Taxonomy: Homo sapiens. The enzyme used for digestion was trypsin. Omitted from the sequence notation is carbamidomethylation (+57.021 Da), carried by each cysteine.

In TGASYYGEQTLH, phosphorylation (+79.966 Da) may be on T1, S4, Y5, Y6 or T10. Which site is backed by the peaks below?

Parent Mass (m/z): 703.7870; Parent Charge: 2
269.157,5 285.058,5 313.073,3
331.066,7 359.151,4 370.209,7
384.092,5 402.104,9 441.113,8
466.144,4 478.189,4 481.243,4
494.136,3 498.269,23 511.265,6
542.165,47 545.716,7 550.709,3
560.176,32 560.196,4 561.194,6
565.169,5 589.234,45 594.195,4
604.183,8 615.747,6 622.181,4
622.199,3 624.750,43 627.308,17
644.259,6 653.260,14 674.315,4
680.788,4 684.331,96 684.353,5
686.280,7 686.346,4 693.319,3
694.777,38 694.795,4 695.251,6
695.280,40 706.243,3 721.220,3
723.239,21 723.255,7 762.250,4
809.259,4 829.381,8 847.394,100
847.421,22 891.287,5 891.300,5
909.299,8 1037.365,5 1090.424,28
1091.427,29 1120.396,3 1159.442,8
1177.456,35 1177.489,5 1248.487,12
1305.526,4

Take y8++ at 545.716 and y8 at 1090.424: this evidence fits Y5 and not S4. Localization to Y5 is in line with b5 at 560.176 and y7 at 847.394; localization to Y6 is not. When tested against y9++ at 589.234, y10++ at 624.750 and y9 at 1177.456, the placement at Y5 holds and the placement at T1 does not. Modified at Y5: TGASY(+79.97)YGEQTLH.

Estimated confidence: 99%
Assigned peaks: 269.157 = y2, 331.066 = SY(+79.97) internal, 370.209 = y3, 402.104 = ASY(+79.97) internal, 481.243 = y4-NH3, 494.136 = SY(+79.97)Y internal, 498.269 = y4, 542.165 = b5-H2O, 545.716 = y8++, 560.176 = b5, 565.169 = ASY(+79.97)Y internal, 589.234 = y9++, 615.747 = y10-H2O++, 624.750 = y10++, 627.308 = y5, 644.259 = y11-H2O++, 653.260 = y11++, 684.331 = y6, 694.777 = prec-H2O++, 695.280 = prec-NH3++, 723.239 = b6, 762.250 = b7-H2O, 829.381 = y7-H2O, 847.394 = y7, 891.287 = b8-H2O, 909.299 = b8, 1037.365 = b9, 1090.424 = y8, 1091.427 = y8 13C, 1120.396 = b10-H2O, 1159.442 = y9-H2O, 1177.456 = y9, 1248.487 = y10, 1305.526 = y11